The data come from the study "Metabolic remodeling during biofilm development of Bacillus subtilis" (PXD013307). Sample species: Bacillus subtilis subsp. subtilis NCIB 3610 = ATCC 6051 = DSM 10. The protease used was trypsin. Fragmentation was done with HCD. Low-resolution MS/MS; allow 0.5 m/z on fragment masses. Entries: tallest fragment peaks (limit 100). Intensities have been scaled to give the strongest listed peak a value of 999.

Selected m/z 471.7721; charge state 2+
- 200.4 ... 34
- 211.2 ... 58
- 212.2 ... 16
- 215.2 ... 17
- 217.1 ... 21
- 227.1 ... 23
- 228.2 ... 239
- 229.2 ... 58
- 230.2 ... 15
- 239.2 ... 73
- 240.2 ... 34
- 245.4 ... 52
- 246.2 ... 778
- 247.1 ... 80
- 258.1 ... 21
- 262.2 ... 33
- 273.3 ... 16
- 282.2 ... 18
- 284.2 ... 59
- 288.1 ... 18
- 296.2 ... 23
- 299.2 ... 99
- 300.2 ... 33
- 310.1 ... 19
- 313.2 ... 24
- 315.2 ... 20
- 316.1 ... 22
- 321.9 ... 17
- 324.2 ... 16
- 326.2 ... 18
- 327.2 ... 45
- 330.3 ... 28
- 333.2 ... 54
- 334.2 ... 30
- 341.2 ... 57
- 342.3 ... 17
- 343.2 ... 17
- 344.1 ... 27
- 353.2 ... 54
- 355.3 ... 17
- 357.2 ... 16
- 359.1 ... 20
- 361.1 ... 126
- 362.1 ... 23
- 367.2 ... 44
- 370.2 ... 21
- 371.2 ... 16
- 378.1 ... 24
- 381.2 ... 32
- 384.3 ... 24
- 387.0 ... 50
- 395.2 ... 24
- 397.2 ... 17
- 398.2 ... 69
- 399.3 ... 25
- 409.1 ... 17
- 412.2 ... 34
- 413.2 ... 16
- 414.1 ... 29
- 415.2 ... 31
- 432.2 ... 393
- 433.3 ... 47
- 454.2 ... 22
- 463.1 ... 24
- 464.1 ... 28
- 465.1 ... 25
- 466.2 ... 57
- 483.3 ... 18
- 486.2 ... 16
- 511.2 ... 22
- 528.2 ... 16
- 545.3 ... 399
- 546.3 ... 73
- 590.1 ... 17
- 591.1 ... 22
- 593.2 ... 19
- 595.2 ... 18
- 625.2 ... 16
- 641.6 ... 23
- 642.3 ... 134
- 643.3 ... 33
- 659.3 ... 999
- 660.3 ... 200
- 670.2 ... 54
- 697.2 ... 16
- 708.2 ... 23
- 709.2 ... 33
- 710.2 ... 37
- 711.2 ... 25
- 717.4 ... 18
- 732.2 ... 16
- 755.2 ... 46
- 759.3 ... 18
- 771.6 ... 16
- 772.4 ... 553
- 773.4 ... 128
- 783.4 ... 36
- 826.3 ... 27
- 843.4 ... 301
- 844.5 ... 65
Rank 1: VAINLADAR - 0.99
Mods: none
Molecular formula: C40H71N13O13
Calculated monoisotopic mass: 941.5294 Da
Mass error: +0.2 ppm
Matched intensity: 68%
Bond coverage: 7 of 8
Protein match: Pyrrolidone-carboxylate peptidase (pcp, P28618)
Protein positions: 83-91
Taxon: Bacillus subtilis
Fragment matches: 659.3 y6, 246.2 y2, 772.4 y7, 545.3 y5, 432.2 y4, 843.4 y8, 228.2 y2-H2O, 660.3 y6 isotope, 642.3 y6-NH3, 773.4 y7 isotope, 361.1 y3, 546.3 y5 isotope, 398.2 b4, 844.5 y8 isotope, 284.2 b3, 433.3 y4 isotope, 643.3 y6-NH3 isotope, 381.2 b4-NH3, 415.2 y4-NH3, 344.1 y3-NH3, 399.3 b4 isotope, 362.1 y3 isotope